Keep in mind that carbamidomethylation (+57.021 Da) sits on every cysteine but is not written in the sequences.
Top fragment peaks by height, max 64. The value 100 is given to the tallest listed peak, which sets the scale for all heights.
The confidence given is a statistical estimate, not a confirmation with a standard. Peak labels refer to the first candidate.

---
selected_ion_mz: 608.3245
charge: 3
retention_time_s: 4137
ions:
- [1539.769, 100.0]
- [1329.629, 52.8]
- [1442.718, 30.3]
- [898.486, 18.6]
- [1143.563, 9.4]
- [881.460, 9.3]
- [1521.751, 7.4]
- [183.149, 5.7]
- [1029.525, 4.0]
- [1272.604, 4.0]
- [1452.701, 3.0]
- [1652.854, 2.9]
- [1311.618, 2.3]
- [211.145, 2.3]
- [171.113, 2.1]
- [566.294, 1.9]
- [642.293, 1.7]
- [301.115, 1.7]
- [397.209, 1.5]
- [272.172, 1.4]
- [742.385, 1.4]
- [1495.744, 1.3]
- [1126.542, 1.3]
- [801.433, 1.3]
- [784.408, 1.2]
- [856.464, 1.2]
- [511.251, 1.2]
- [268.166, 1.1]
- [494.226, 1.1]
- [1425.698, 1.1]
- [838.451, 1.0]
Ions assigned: 171.113 is b(2) | 183.149 is int. IP-CO | 211.145 is int. IP | 268.166 is int. PLG | 272.172 is y(2) | 301.115 is int. GEN | 397.209 is int. PLGE | 511.251 is int. PLGEN | 642.293 is int. PLGENM | 784.408 is y(8)-NH3 | 801.433 is y(8) | 881.460 is y(9)-NH3 | 898.486 is y(9) | 1029.525 is y(10) | 1126.542 is y(11)-NH3 | 1143.563 is y(11) | 1272.604 is y(12) | 1311.618 is y(13)-H2O | 1329.629 is y(13) | 1425.698 is y(14)-NH3 | 1442.718 is y(14) | 1521.751 is y(15)-H2O | 1539.769 is y(15) | 1652.854 is y(16)
Ranked matches:
1) GLIPLGENMPGGTASRPR (high)
Modified residues: none | Molecular formula: C77H131N25O24S | Calculated monoisotopic mass: 1821.9520 Da | Explained intensity: 96% | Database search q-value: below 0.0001 | Neutral mass: 1821.952 Da

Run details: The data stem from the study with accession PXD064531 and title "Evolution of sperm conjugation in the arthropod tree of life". Experimental condition: organism: Cuerna striata; material: spermatostyles (pooled from several males); extract: SDS-PAGE gel slice, in-gel tryptic digest; fraction: gel slice 3. The peptides come from proteins digested with trypsin. These spectra were measured on Orbitrap Fusion Lumos.